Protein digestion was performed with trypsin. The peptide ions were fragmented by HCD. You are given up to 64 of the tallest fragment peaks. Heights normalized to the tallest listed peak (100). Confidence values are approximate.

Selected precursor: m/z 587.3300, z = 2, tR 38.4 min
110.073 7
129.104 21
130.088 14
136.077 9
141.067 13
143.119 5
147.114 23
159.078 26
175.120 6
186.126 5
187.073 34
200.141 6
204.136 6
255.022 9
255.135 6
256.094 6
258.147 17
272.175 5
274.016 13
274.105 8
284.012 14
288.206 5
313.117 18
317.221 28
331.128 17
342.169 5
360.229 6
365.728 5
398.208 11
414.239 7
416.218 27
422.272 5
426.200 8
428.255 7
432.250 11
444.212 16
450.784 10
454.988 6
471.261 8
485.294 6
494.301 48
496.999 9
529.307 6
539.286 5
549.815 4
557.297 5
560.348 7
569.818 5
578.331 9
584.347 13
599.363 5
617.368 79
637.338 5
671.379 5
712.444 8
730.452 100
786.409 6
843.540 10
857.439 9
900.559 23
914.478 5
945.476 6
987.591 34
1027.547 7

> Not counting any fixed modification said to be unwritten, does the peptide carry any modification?
No.

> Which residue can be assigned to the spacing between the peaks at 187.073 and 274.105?
The match is serine (S): gap 87.032, residue mass 87.032.

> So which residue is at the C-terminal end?
That is lysine (K).

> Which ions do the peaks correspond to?
129.104 y1-H2O, 130.088 y1-NH3, 147.114 y1, 159.078 a2, 186.126 int GK, 187.073 b2, 256.094 b3-H2O, 258.147 int SGI, 274.105 b3, 313.117 b4-H2O, 317.221 y3, 331.128 b4, 365.728 y7++, 414.239 y4-H2O, 416.218 a5, 422.272 y8++, 426.200 b5-H2O, 432.250 y4, 444.212 b5, 450.784 y9++, 485.294 y10-H2O++, 494.301 y10++, 539.286 b6-H2O, 549.815 y11-H2O++, 557.297 b6, 560.348 y5, 578.331 parent-H2O++, 617.368 y6, 712.444 y7-H2O, 730.452 y7, 843.540 y8, 857.439 b9, 900.559 y9, 987.591 y10, 1027.547 b11

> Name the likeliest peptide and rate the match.
GESGILGKDGLK (prob. 99%)

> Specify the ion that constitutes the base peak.
m/z 730.452 is y7: the last 7 residues (LGKDGLK), charge 1+.